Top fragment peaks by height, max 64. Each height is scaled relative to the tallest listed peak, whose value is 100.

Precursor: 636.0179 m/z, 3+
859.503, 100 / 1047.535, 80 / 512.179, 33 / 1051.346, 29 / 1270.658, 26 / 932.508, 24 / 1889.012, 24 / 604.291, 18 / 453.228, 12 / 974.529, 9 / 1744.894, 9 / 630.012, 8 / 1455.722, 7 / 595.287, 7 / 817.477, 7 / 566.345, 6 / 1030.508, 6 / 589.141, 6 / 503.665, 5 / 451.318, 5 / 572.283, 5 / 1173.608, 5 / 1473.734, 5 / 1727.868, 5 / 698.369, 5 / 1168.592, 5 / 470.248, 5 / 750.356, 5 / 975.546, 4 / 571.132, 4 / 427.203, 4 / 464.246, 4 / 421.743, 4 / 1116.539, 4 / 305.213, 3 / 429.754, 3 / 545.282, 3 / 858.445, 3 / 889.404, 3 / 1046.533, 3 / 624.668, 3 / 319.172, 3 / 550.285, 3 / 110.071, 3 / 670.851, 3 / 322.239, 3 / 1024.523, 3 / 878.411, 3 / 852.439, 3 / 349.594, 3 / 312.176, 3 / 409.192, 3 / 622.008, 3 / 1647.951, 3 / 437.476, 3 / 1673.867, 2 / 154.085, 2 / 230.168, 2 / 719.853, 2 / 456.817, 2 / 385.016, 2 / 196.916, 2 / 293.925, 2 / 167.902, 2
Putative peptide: [TMTpro]-QRVEDDHRDK[TMTpro] - 0.99
Modifications: a TMTpro tag on the N-terminus and a TMTpro tag on K10; Elemental formula: C67[13C]14H134N22[15N]4O26; Calculated monoisotopic mass: 1905.0314 Da; Precursor mass error: +0.3 ppm; Cleavages seen: 5 of 9; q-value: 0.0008; Source protein: Microtubule-associated protein (Map4, A0A0G2JFH2)
Identified fragments: 451.32 y1 | 566.35 y2 | 859.50 y4 | 974.53 y5 | 545.28 y6^2+ | 817.48 b4 | 932.51 b5 | 1047.54 b6 | 670.85 b8^2+ | 1455.72 b9 | 421.74 y4-NH3^2+ | 1030.51 b6-NH3 | 719.85 b9-NH3^2+ | 630.01 p-H2O^3+ | 409.19 int DHR | 110.07 Imm-H | 305.21 tag ion

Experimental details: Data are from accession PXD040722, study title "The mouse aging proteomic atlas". Organism of origin: Mus musculus. Experimental condition: strain: C57BL/6J; genotype: wild type; mixed in run: ages 6, 15, 24 and 30 months. The digesting enzyme was trypsin. Spectra from Orbitrap Fusion Lumos.